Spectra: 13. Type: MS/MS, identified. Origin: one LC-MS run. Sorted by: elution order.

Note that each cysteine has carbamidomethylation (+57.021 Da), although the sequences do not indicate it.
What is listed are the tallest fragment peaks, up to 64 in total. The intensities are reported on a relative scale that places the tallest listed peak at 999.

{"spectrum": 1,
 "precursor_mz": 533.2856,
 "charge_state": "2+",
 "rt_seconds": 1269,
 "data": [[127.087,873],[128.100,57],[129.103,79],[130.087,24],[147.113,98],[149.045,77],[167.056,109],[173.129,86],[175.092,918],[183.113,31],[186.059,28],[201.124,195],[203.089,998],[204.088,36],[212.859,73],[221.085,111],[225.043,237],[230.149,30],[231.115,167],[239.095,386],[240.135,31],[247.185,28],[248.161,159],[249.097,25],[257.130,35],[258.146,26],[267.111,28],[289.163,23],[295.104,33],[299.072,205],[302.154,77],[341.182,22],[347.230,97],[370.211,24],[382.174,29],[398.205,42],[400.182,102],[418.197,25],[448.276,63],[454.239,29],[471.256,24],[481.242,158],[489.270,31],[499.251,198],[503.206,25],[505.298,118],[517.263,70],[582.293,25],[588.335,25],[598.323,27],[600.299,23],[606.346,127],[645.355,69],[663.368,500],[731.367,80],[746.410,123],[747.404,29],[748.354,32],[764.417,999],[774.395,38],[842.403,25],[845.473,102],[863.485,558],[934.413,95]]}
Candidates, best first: {"AMVTGTGTVTK": 0.99}
PTMs: none
Precursor mass error: +2.9 ppm
Assignments: 129.103 is y1-18, 130.087 is y1-17, 147.113 is y1, 173.129 is int. VT-28, 175.092 is a2, 183.113 is int. VT-18, 201.124 is int. VT, 230.149 is y2-18, 231.115 is int. MV, 240.135 is int. VTG-18, 248.161 is y2, 258.146 is int. VTG, 302.154 is b3, 347.230 is y3, 448.276 is y4, 505.298 is y5, 588.335 is y6-18, 606.346 is y6, 645.355 is y7-18, 663.368 is y7, 746.410 is y8-18, 764.417 is y8, 845.473 is y9-18, 863.485 is y9

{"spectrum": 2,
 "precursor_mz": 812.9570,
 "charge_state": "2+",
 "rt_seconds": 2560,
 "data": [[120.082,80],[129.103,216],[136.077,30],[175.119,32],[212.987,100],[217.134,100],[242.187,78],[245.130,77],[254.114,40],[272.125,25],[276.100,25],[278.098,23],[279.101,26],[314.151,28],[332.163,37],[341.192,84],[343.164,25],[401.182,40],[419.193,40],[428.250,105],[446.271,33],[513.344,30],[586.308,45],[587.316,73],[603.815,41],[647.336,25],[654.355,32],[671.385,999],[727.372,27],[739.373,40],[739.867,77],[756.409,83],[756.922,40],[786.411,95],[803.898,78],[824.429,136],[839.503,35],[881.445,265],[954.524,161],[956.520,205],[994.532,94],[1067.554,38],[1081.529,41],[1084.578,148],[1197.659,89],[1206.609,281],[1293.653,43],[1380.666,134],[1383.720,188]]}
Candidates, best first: {"LKGEIQGIDPGAGLTR": 0.99}
PTMs: none
Precursor mass error: +3.1 ppm
Assignments: 175.119 is y1, 242.187 is b2, 428.250 is b4, 446.271 is y4, 654.355 is y7-17, 671.385 is y7, 756.409 is y15^2+, 786.411 is y8, 839.503 is b8, 954.524 is b9, 956.520 is y10, 1067.554 is y11-17, 1084.578 is y11, 1197.659 is y12, 1383.720 is y14
Further peaks fit a co-eluting peptide: FPSSPDIGPGLTDHGK (2+, m/z 812.90): 245.130 is b2, 332.163 is b3, 341.192 is y3, 419.193 is b4, 727.372 is y7, 824.429 is y8, 881.445 is y9, 994.532 is y10, 1206.609 is y12, 1293.653 is y13

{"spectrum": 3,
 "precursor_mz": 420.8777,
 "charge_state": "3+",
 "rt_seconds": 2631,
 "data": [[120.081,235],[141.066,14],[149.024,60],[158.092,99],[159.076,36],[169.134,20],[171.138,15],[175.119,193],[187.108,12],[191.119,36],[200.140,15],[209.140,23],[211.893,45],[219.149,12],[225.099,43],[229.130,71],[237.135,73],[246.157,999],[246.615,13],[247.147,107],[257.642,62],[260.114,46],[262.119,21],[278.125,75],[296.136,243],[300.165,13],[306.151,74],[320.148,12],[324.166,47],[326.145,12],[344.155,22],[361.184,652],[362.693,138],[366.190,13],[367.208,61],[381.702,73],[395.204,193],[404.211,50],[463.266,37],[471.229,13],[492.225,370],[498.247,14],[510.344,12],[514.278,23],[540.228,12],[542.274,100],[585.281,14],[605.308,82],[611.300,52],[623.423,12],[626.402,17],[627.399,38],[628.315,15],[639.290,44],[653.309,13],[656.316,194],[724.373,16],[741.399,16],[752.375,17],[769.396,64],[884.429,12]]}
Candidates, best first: {"ASHVFNLMDAR": 0.99}
PTMs: none
Precursor mass error: +2.5 ppm
Assignments: 120.081 is imm. F, 141.066 is b2-18, 158.092 is y1-17, 159.076 is b2, 175.119 is y1, 209.140 is int. HV-28, 225.099 is int. SH, 229.130 is y2-17, 237.135 is int. HV, 246.157 is y2, 246.615 is y4^2+, 262.119 is int. FN, 278.125 is b3-18, 296.136 is b3, 320.148 is b6-17^2+, 324.166 is int. SHV, 344.155 is y3-17, 361.184 is y3, 367.208 is a4, 395.204 is b4, 492.225 is y4, 498.247 is int. HVFN, 514.278 is a5, 542.274 is b5, 605.308 is y5, 639.290 is b6-17, 656.316 is b6, 752.375 is b7-17, 769.396 is b7

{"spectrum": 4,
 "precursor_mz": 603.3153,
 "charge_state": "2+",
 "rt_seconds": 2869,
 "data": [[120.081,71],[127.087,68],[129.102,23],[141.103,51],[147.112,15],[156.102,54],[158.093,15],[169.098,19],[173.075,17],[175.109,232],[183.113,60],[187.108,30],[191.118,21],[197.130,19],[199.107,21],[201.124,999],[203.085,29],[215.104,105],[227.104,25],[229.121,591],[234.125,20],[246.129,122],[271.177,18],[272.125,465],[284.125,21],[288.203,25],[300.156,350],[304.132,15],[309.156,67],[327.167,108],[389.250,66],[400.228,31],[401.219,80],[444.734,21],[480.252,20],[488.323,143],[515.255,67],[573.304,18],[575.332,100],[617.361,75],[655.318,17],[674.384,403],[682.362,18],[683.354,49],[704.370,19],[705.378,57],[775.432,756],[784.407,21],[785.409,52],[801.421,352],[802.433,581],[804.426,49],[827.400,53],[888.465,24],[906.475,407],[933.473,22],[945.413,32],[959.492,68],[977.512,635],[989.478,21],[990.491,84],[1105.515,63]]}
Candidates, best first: {"DIAMTGEVTLR": 0.99}
PTMs: none
Precursor mass error: +3.2 ppm
Assignments: 158.093 is y1-17, 201.124 is a2, 203.085 is int. AM, 229.121 is b2, 271.177 is y2-17, 288.203 is y2, 300.156 is b3, 304.132 is int. AMT, 389.250 is y3, 444.734 is y8-18^2+, 480.252 is y9-18^2+, 488.323 is y4, 617.361 is y5, 674.384 is y6, 775.432 is y7, 888.465 is y8-18, 906.475 is y8, 959.492 is y9-18, 977.512 is y9

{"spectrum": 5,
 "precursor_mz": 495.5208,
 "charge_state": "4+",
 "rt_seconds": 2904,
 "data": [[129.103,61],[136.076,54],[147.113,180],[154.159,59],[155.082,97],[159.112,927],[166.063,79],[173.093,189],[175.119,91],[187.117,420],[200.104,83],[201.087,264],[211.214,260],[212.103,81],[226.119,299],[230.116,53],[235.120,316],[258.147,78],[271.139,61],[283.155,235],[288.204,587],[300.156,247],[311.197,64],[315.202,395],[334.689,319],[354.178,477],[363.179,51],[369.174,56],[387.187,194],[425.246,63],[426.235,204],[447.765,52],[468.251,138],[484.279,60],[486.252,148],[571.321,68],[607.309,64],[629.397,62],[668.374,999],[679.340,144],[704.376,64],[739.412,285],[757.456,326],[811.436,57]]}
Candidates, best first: {"SVAEVLAAQAGATAAPQQPAK": 0.90}
PTMs: none
Precursor mass error: +2.9 ppm
Assignments: 129.103 is y1-18, 147.113 is y1, 155.082 is int. AT-18, 159.112 is a2, 173.093 is int. AT, 200.104 is int. AQ, 201.087 is int. AE, 212.103 is int. GAT-18, 226.119 is int. PQ, 230.116 is int. GAT, 258.147 is b3, 271.139 is int. AAQ, 300.156 is int. VAE, 315.202 is y3, 334.689 is y6^2+, 354.178 is int. PQQ, 369.174 is b4-18, 387.187 is b4, 426.235 is y4-17, 468.251 is b5-18, 486.252 is b5, 571.321 is y5, 668.374 is y6, 739.412 is y7

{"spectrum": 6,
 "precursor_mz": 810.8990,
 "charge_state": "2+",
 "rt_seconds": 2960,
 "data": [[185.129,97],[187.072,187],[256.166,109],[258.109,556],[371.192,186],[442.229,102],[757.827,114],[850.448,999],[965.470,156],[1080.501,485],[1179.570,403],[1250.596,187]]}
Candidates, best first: {"DAALAVDDPASAYVSR": 0.90}
PTMs: none
Precursor mass error: +2.7 ppm
Assignments: 185.129 is int. AL, 187.072 is b2, 256.166 is int. AAL, 258.109 is b3, 371.192 is b4, 442.229 is b5, 850.448 is y8, 965.470 is y9, 1080.501 is y10, 1179.570 is y11, 1250.596 is y12

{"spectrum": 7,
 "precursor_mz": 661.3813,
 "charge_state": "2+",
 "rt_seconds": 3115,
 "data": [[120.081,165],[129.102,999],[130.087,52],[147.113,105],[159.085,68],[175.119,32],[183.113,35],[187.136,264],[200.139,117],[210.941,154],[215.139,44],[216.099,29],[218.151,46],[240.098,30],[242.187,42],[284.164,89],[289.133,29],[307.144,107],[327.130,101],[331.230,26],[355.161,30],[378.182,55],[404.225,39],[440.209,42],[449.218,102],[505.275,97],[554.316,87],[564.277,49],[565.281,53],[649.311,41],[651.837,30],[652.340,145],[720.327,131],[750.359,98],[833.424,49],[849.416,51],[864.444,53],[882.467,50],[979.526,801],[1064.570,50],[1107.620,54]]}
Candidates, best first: {"TLKPGEAFFAIK": 0.90}
PTMs: none
Precursor mass error: +2.9 ppm
Assignments: 120.081 is imm. F, 129.102 is y1-18, 130.087 is y1-17, 147.113 is y1, 215.139 is b2, 242.187 is y2-18, 331.230 is y3, 355.161 is int. PGEA, 404.225 is y7-18^2+, 554.316 is y10^2+, 882.467 is y8, 979.526 is y9, 1107.620 is y10

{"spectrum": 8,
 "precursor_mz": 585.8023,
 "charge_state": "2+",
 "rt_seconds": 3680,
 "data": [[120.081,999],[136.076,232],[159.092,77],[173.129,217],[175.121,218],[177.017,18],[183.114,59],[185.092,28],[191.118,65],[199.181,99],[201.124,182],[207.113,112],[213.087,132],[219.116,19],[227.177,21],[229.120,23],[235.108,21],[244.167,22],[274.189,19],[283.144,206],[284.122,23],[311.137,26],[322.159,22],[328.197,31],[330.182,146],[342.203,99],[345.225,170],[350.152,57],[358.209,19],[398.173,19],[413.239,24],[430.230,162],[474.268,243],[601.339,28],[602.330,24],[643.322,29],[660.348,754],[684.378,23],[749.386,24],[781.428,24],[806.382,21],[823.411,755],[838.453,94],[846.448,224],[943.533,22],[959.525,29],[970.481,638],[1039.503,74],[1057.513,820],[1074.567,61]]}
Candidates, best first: {"ISFYWEAVR": 0.99}
PTMs: none
Precursor mass error: +2.6 ppm
Assignments: 120.081 is imm. F, 136.076 is imm. Y, 159.092 is imm. W, 173.129 is a2, 175.121 is y1, 183.114 is b2-18, 201.124 is b2, 207.113 is int. SF-28, 235.108 is int. SF, 274.189 is y2, 283.144 is int. FY-28, 311.137 is int. FY, 328.197 is y3-17, 330.182 is b3-18, 345.225 is y3, 350.152 is int. YW, 398.173 is int. SFY, 474.268 is y4, 643.322 is y5-17, 660.348 is y5, 806.382 is y6-17, 823.411 is y6, 970.481 is y7, 1039.503 is y8-18, 1057.513 is y8

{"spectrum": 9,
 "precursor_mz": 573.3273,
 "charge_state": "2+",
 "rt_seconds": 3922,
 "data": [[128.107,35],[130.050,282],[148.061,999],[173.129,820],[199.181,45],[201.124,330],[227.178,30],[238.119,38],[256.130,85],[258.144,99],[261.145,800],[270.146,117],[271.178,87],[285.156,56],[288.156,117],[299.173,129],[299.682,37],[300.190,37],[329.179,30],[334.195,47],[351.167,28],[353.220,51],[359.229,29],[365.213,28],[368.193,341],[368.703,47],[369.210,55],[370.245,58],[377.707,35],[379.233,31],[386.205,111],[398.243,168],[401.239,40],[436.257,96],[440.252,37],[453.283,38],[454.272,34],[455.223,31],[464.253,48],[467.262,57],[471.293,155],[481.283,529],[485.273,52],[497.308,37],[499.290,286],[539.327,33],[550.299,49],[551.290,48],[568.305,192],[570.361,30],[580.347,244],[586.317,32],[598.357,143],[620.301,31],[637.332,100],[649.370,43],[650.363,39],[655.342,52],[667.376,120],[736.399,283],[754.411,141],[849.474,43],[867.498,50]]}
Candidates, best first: {"TVGAGIVSSIIE": 0.99}
PTMs: none
Precursor mass error: +5.3 ppm
Assignments: 130.050 is y1-18, 148.061 is y1, 173.129 is a2, 199.181 is int. II-28, 201.124 is b2, 227.178 is int. II, 258.144 is b3, 261.145 is y2, 270.146 is int. SSI-18, 285.156 is int. VGAG, 288.156 is int. SSI, 299.173 is int. GAGI, 329.179 is b4, 368.193 is b5-18, 386.205 is b5, 401.239 is int. SSII, 471.293 is a6, 481.283 is b6-18, 499.290 is b6, 570.361 is a7, 580.347 is b7-18, 598.357 is b7, 667.376 is b8-18, 754.411 is b9-18, 867.498 is b10-18

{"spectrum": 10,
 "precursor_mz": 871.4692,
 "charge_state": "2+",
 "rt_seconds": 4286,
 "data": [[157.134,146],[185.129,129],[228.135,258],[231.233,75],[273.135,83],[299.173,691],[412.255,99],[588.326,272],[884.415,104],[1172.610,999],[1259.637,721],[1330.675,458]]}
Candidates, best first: {"AINLASPSTLADLWNR": 0.90}
PTMs: none
Precursor mass error: +4.6 ppm
Assignments: 157.134 is a2, 185.129 is b2, 228.135 is int. IN, 299.173 is b3, 412.255 is b4, 588.326 is y4, 1172.610 is y10, 1259.637 is y11, 1330.675 is y12

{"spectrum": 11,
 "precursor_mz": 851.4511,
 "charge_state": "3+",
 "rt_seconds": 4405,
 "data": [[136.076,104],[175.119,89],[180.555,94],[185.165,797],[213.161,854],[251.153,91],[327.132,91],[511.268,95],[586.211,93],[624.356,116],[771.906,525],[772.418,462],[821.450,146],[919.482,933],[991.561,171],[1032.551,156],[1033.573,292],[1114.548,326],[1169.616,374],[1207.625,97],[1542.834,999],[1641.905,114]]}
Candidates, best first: {"VLISGDYYVPLYHLPYQWVAR": 0.90}
PTMs: none
Precursor mass error: +2.0 ppm
Assignments: 136.076 is imm. Y, 175.119 is y1, 185.165 is a2, 213.161 is b2, 251.153 is int. HL, 327.132 is int. YY, 511.268 is int. PLYH, 624.356 is int. PLYHL, 771.906 is y12^2+, 821.450 is y13^2+, 919.482 is y7, 1032.551 is y8, 1169.616 is y9, 1542.834 is y12, 1641.905 is y13

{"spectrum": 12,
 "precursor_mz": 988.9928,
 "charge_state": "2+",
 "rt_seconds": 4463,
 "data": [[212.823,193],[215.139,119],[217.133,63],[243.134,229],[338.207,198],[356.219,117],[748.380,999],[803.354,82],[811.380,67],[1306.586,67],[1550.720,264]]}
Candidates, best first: {"ELLAPFGLDASDPGFWNK": 0.90}
PTMs: none
Precursor mass error: +1.6 ppm
Assignments: 215.139 is a2, 243.134 is b2, 338.207 is b3-18, 356.219 is b3, 748.380 is y6, 811.380 is y15^2+, 1306.586 is y12, 1550.720 is y14

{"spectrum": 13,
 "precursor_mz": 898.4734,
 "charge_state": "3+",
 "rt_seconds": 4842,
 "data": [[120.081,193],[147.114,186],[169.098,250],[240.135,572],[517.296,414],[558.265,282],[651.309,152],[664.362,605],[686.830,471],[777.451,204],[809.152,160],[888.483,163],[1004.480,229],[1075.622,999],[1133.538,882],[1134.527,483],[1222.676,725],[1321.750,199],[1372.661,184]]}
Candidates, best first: {"VTGHYPSYVEPAAVFGLQLFGEALK": 0.90}
PTMs: none
Precursor mass error: +3.1 ppm
Assignments: 120.081 is imm. F, 147.114 is y1, 169.098 is int. PA, 240.135 is b3-18, 517.296 is y5, 558.265 is b5, 651.309 is b12^2+, 664.362 is y6, 686.830 is b13^2+, 777.451 is y7, 888.483 is y8-17, 1004.480 is b9, 1075.622 is y10, 1133.538 is b10, 1222.676 is y11, 1321.750 is y12, 1372.661 is b13

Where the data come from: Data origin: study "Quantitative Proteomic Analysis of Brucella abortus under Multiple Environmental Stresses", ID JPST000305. The biological source of the sample is Brucella abortus. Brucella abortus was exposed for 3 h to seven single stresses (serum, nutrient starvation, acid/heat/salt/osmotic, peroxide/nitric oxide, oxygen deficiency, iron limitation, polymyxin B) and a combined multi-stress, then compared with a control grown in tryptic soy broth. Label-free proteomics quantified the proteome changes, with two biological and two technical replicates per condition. Sample conditions: strain: 104-M; material: cells. The digest was prepared with trypsin. Data were collected on Q Exactive.